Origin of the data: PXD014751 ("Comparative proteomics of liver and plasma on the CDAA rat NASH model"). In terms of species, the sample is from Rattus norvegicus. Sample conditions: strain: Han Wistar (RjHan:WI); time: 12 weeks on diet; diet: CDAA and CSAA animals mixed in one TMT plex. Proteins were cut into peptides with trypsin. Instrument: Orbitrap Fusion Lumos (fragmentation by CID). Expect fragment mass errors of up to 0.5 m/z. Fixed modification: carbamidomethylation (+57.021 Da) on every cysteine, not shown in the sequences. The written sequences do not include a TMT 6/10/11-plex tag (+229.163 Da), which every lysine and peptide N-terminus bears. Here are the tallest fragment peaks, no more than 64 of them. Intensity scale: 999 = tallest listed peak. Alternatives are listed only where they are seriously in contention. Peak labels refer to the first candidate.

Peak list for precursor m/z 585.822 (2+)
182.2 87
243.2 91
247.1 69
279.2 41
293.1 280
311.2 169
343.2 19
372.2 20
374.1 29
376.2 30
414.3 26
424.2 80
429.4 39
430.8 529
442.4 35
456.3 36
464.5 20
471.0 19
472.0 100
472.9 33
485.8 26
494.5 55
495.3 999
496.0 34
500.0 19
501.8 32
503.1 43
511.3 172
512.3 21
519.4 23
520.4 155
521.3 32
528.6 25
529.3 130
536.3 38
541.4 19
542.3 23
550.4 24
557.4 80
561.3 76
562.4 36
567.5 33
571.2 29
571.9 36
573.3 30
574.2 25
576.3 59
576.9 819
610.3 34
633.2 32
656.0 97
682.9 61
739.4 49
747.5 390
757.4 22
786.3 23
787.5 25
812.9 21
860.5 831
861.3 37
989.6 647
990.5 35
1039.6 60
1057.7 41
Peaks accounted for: 182.2 (y(1) +Y), 311.2 (y(2) +E), 424.2 (y(3) +I), 610.3 (y(4) +W), 757.4 (y(5) +F), 414.3 (b(2) +AI), 561.3 (b(3) +F), 747.5 (b(4) +W), 860.5 (b(5) +I), 989.6 (b(6) +E), 293.1 (y(2)-H2O), 739.4 (y(5)-H2O), 576.9 (precursor-H2O++), 562.4 (b(3) iso1), 861.3 (b(5) iso1), 990.5 (b(6) iso1)
Shortlist:
* AIFWIEY: 0.98
PTMs: only the fixed ones
Molecular formula: C57[13C]4H84N9[15N]O13
Theoretical neutral mass: 1169.6324 Da
Bonds covered: 5 of 6
Protein: UDP-glucuronosyltransferase 2B37 (Ugt2b37, P19488)
Precursor neutral mass: 1169.629 Da
Specificity: one end was not made by the enzyme
Stretches of unproven order: A1-I2